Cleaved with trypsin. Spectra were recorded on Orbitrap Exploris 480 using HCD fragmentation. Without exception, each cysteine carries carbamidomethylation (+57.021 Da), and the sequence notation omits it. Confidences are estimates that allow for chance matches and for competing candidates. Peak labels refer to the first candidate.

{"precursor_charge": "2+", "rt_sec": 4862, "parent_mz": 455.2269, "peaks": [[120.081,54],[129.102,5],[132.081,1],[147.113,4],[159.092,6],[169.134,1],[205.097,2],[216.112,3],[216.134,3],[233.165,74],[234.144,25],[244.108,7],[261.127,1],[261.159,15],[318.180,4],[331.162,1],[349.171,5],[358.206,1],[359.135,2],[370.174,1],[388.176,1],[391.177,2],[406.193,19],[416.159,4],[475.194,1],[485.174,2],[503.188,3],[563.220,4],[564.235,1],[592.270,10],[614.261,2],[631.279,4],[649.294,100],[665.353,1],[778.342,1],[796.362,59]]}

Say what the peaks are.
| m/z | ion |
|---|---|
| 147.11 | y1 +K |
| 234.14 | y2 +S |
| 349.17 | y3 +D |
| 406.19 | y4 +G |
| 592.27 | y5 +W |
| 649.29 | y6 +G |
| 796.36 | y7 +F |
| 261.16 | b2 +IF |
| 318.18 | b3 +G |
| 129.10 | y1-H2O |
| 216.13 | y2-H2O |
| 331.16 | y3-H2O |
| 631.28 | y6-H2O |
| 233.17 | a2 |
| 205.10 | int(FG) |
| 216.11 | int(GW-CO) |
| 244.11 | int(GW) |
| 359.14 | int(WGD) |
| 391.18 | int(FGW) |
| 416.16 | int(GWGD) |
| 120.08 | imm(F) |
| 159.09 | imm(W) |

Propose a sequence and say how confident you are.
IFGWGDSK
Confidence in the match: 99%
Next best: none